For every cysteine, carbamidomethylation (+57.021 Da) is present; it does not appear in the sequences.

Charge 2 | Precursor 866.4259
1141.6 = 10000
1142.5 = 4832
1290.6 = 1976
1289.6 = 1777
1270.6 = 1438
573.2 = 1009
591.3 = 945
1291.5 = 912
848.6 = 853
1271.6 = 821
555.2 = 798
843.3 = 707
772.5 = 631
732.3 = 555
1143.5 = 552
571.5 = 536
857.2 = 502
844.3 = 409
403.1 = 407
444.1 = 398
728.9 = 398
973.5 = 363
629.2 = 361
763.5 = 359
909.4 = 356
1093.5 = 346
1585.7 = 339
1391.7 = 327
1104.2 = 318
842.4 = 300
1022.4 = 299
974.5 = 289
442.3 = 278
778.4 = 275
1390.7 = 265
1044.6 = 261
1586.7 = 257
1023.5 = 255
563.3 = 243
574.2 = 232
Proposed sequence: STSWEPALQDLEDLK
Confidence in the match: near certain
Molecular formula: C76H118N18O28 | Monoisotopic mass: 1730.8363 Da | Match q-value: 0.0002 | Taxon: Ceratopteris richardii | Order not shown by the fragments: S1-T2, L8-Q9, D10-L14
Peak assignments: {"y10": 1141.6, "y10 M+1": 1142.5, "y11": 1270.6, "b5-H2O": 573.2, "b5": 591.3, "y11 M+1": 1271.6, "y7-NH3": 843.3, "y13(2+)": 772.5, "y6": 732.3, "y10(2+)": 571.5, "y7-NH3 M+1": 844.3, "b4-H2O": 444.1, "y12(2+)": 728.9, "y8": 973.5, "y13-H2O(2+)": 763.5, "b14": 1585.7, "y7-H2O": 842.4, "y8 M+1": 974.5, "y9": 1044.6, "b14 M+1": 1586.7, "a5": 563.3}

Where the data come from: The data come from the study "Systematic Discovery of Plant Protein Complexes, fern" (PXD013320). Derived from Ceratopteris richardii. Recorded for this sample: run type: fraction series; material: frond extract; extract: native extract, size exclusion chromatography. Peptides were generated by digestion with trypsin. Source instrument: Orbitrap Fusion. The fragment scans are low resolution (about ±0.5 m/z).